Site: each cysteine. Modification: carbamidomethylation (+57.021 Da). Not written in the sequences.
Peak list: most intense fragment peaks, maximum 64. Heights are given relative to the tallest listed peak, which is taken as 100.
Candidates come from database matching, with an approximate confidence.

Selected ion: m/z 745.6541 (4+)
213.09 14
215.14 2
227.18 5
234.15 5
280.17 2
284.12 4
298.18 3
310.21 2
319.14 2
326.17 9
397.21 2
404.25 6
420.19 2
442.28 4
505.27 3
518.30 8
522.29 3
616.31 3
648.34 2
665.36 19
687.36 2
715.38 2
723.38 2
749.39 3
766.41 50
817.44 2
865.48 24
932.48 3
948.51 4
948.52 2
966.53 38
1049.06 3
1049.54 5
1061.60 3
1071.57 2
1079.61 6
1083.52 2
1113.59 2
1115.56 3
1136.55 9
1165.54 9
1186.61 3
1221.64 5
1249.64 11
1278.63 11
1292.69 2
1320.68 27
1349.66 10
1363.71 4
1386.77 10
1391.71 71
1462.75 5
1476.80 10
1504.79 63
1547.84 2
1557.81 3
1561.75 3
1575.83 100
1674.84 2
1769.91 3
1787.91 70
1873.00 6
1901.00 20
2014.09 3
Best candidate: ILYDAAQHHSIAALAPDLLTVTFNGLSK (prob. 0.99)
Modifications: none
Molecular formula: C136H215N35O40
Calculated mass: 2978.5866 Da
Matched intensity: 88%
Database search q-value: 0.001
Residues whose order the peaks leave open: Y3-S10, P16-D17, G25-L26, S27-K28
Peak annotations:
internal-PD: 213.09
internal-LT: 215.14
b2: 227.18
y2: 234.15
internal-APD: 284.12
internal-FNG: 319.14
internal-PDL: 326.17
internal-LAPD: 397.21
y4: 404.25
internal-TFNG: 420.19
y5: 518.30
b11-H2O++: 616.31
y6-NH3: 648.34
y6: 665.36
b13-H2O++: 687.36
y7-NH3: 749.39
y7: 766.41
y8: 865.48
y9-H2O: 948.51
y9: 966.53
b20-H2O++: 1049.06
y10-H2O: 1061.60
y10: 1079.61
b10: 1136.55
a11: 1221.64
b11: 1249.64
b12: 1320.68
a13: 1363.71
y13-H2O: 1386.77
b13: 1391.71
a14: 1476.80
b14: 1504.79
a15: 1547.84
b15-H2O: 1557.81
b15: 1575.83
b17-H2O: 1769.91
b17: 1787.91
a18: 1873.00
b18: 1901.00
b19: 2014.09

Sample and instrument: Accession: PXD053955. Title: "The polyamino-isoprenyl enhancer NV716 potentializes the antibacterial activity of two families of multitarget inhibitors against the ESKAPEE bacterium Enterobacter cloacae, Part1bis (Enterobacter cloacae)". Material from Enterobacter cloacae was analysed. The sample: strain: ATCC 23355; material: cell lysate; extract: streptavidin enrichment of click-labelled proteins. Peptides were generated by digestion with trypsin. Note that the instrument was Q Exactive Plus. The peak lists were processed by MaxQuant, which moves fragments of known charge to their 1+ m/z.